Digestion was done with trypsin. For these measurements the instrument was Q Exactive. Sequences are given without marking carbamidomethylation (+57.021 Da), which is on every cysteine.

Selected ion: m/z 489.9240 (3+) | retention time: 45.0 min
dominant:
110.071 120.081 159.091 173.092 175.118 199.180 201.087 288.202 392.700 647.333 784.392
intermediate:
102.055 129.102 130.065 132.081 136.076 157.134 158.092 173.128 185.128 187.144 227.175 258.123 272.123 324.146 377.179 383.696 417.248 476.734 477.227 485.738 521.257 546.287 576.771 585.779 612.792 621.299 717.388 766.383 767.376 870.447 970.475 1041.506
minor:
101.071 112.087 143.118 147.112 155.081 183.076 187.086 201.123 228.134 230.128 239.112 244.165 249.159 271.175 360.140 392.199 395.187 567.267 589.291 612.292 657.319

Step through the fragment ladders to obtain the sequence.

With a charge of 3+, the precursor at m/z 489.9240 amounts to 1466.750 Da as a neutral molecule.

Starting from water plus a proton (19.018), the y series reads from the C-terminus:
y1 175.118: +156.100 = R
y2 288.202: +113.084 = L/I
y3 417.248: +129.046 = E
y4 546.287: +129.039 = E
y5 647.333: +101.046 = T
y6 784.392: +137.059 = H
y7 970.475: +186.083 = W
y8 1041.506: +71.031 = A
Difference between MH+ and the last y ion: 426.25 = an unresolved gap

So far the sequence reads [426.25]AWHTEELR, with masses in place of the unread parts. L stands for leucine or isoleucine, which have the same mass.

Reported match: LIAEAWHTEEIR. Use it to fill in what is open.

LIAE accounts for the 426.25 gap (calc. 426.248).
Calculated mass 1466.752 Da; observed 1466.750 Da.

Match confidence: 99%
Fragment ions:
y(1)+ 175.118
y(2)+ 288.202
y(3)+ 417.248
y(4)+ 546.287
y(5)+ 647.333
y(6)+ 784.392
y(6)++ 392.700
y(7)+ 970.475
y(7)++ 485.738
y(8)+ 1041.506
y(8)++ 521.257
y(9)++ 585.779
y(10)++ 621.299
b(2)+ 227.175
y(1)-NH3+ 158.092
y(2)-NH3+ 271.175
y(6)-H2O+ 766.383
y(6)-H2O++ 383.696
y(7)-H2O++ 476.734
y(7)-NH3++ 477.227
y(9)-H2O++ 576.771
y(10)-H2O++ 612.292
a(2)+ 199.180
internal IA-CO 157.134
internal AE-CO 173.092
internal AE-H2O 183.076
internal IA 185.128
internal AE 201.087
internal AW-CO 230.128
internal HT 239.112
internal AW 258.123
internal AEA 272.123
internal WH 324.146
internal TEE 360.140
imm. E 102.055
imm. H 110.071
imm. R-NH3 112.087
imm. W 159.091